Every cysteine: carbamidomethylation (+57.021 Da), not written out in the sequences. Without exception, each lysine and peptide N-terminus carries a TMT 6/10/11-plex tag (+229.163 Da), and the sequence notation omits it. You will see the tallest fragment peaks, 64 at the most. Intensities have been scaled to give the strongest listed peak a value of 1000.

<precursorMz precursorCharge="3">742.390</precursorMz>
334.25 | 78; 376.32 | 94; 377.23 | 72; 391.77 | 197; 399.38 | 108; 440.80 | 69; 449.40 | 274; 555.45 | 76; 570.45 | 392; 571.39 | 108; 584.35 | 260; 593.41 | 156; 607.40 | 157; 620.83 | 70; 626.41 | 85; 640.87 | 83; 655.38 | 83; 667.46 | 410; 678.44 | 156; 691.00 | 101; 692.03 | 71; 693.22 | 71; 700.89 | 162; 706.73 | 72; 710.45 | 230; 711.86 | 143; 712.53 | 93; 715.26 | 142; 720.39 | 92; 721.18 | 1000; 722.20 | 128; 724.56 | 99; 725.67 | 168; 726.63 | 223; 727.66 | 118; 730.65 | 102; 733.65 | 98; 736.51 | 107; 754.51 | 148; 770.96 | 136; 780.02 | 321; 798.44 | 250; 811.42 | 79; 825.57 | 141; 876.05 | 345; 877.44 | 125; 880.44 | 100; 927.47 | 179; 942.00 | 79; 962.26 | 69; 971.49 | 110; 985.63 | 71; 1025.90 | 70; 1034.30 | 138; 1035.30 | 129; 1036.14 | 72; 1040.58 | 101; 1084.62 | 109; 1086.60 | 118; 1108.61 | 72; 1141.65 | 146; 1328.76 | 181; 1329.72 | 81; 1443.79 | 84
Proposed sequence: LARPDDLETCASPPGLAGR, 0.99
Modifications: only the fixed ones; Formula: C91[13C]4H158N27[15N]O31S; Backbone bonds with an ion: 10 of 18; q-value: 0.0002; Species: Homo sapiens; Neutral mass: 2224.148 Da; Residues whose order the peaks leave open: A2-D5, L7-E8, G15-L16, A17-R19
What each peak is: 667.46 y7, 570.45 y6 or b3, 780.02 y15^2 or b12^2, 449.40 b6^2, 391.77 b5^2, 1328.76 y13, 700.89 b10^2, 754.51 y8, 825.57 y9, 770.96 b12-18^2 or y15-18^2, 877.44 b14^2, 1086.60 y11, 1443.79 y14, 1329.72 y13+i, 942.00 y18^2, 985.63 y10, 620.83 b9^2, 962.26 b16^2

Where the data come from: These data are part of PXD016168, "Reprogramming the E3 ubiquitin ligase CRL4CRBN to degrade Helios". This sample is of Homo sapiens origin. Experimental condition: run type: fraction series; strain: Jurkat; material: cells; health: T-cell acute lymphoblastic leukemia cell line; time: 4 hours; tmt channels: vehicle (DMSO) x3, ALV1 1 µM, ALV2 1 µM; fraction: 16. enzyme=trypsin. MS/MS on Orbitrap Fusion Lumos, fragmentation by CID. Fragment tolerance: 0.5 m/z.